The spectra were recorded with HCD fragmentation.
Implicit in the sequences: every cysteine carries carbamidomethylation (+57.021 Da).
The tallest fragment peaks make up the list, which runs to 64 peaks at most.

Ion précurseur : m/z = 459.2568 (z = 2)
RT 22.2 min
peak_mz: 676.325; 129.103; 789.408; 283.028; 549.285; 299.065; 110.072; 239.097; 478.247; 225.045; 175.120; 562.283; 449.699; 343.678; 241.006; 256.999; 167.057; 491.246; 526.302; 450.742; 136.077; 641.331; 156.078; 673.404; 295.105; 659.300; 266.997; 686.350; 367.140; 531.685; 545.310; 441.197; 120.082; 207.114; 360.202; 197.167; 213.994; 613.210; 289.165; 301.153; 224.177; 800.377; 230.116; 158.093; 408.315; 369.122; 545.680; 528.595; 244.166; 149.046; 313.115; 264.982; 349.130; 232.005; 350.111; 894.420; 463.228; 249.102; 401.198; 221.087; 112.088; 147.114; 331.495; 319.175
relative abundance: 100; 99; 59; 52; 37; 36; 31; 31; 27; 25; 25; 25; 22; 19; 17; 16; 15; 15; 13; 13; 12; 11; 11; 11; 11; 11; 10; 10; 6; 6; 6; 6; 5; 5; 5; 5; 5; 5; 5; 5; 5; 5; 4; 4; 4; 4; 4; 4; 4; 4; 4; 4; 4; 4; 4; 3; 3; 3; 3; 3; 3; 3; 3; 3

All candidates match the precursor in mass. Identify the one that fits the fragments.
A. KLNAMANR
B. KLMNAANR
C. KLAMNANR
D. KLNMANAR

Which one? A, KLNAMANR.

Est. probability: 0.99
Fragment ions:
112.088: imm R-17
158.093: y(1)-17
175.120: y(1)
224.177: b(2)-18
289.165: y(2)
360.202: y(3)
450.742: precursor-17^2
491.246: y(4)
562.283: y(5)
659.300: y(6)-17
676.325: y(6)
789.408: y(7)